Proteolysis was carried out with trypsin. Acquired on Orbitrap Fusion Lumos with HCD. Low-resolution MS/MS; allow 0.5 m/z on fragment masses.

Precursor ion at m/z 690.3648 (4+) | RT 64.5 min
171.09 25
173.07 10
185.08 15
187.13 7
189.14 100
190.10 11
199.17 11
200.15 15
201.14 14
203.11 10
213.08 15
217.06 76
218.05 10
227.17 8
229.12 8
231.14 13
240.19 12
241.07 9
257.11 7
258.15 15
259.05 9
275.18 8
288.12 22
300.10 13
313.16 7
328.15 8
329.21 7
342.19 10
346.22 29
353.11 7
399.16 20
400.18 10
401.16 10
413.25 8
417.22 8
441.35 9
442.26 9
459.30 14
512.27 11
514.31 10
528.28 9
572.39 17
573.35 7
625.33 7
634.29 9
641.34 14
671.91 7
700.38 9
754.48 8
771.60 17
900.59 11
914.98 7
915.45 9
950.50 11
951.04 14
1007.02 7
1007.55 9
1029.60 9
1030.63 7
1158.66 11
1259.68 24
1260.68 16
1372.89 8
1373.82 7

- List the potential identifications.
  SEETADLLAEKAQITEEEAKLLAQK
Estimated probability: 0.99

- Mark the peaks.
  189.14,a2
199.17,b2-H2O
217.06,b2
257.11,y2-H2O
258.15,y2-NH3
275.18,y2
328.15,b3-H2O or y3-H2O
346.22,y3
441.35,y4-H2O
459.30,y4
572.39,y5
573.35,y5 isotope
634.29,y17+++
671.91,y18+++
700.38,y6
754.48,y7-NH3
771.60,y7
900.59,y8
915.45,y16++
950.50,y17++
1007.55,y18++
1029.60,y9
1158.66,y10
1259.68,y11
1260.68,y11 isotope
1372.89,y12
1373.82,y12 isotope